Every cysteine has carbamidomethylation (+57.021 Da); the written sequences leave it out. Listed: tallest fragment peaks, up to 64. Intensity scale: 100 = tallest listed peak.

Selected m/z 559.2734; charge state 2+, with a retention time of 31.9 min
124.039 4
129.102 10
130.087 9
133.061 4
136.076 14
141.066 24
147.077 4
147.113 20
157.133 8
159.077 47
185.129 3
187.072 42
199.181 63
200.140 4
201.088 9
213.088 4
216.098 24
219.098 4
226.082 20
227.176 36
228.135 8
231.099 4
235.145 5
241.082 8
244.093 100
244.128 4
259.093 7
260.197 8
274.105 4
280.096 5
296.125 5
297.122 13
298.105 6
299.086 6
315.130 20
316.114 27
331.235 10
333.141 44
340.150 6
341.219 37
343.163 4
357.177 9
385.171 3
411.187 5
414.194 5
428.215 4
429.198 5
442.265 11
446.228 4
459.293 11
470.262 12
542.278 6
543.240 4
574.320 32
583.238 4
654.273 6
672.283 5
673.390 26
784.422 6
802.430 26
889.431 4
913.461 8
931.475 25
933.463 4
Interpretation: GEEEVDQAIK 0.99
Mods: none
Molecular formula: C46H76N12O20
Calculated monoisotopic mass: 1116.5299 Da
Precursor mass error: +2.1 ppm
Share of listed intensity explained: 39%
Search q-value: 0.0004
Specificity: one end was not made by the enzyme
Peaks accounted for:
124.039 4 n/a
129.102 10 y1-H2O
130.087 9 y1-NH3
133.061 4 n/a
136.076 14 n/a
141.066 24 n/a
147.077 4 n/a
147.113 20 y1
157.133 8 n/a
159.077 47 a2
185.129 3 n/a
187.072 42 b2
199.181 63 n/a
200.140 4 n/a
201.088 9 n/a
213.088 4 n/a
216.098 24 n/a
219.098 4 n/a
226.082 20 n/a
227.176 36 n/a
228.135 8 n/a
231.099 4 n/a
235.145 5 n/a
241.082 8 n/a
244.093 100 n/a
244.128 4 n/a
259.093 7 n/a
260.197 8 y2
274.105 4 n/a
280.096 5 n/a
296.125 5 n/a
297.122 13 n/a
298.105 6 b3-H2O
299.086 6 n/a
315.130 20 int(DQA)
316.114 27 b3
331.235 10 y3
333.141 44 n/a
340.150 6 n/a
341.219 37 n/a
343.163 4 int(VDQ)
357.177 9 n/a
385.171 3 n/a
411.187 5 n/a
414.194 5 n/a
428.215 4 int(DQAI)
429.198 5 n/a
442.265 11 y4-NH3
446.228 4 n/a
459.293 11 y4
470.262 12 n/a
542.278 6 n/a
543.240 4 n/a
574.320 32 y5
583.238 4 n/a
654.273 6 n/a
672.283 5 n/a
673.390 26 y6
784.422 6 y7-H2O
802.430 26 y7
889.431 4 n/a
913.461 8 y8-H2O
931.475 25 y8
933.463 4 n/a

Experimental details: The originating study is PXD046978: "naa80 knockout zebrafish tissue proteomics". The sample was sourced from Danio rerio. Conditions of this sample: material: gut; genotype: wild type. enzyme=trypsin. The measurements used Orbitrap Exploris 480 as the mass spectrometer and HCD for fragmentation.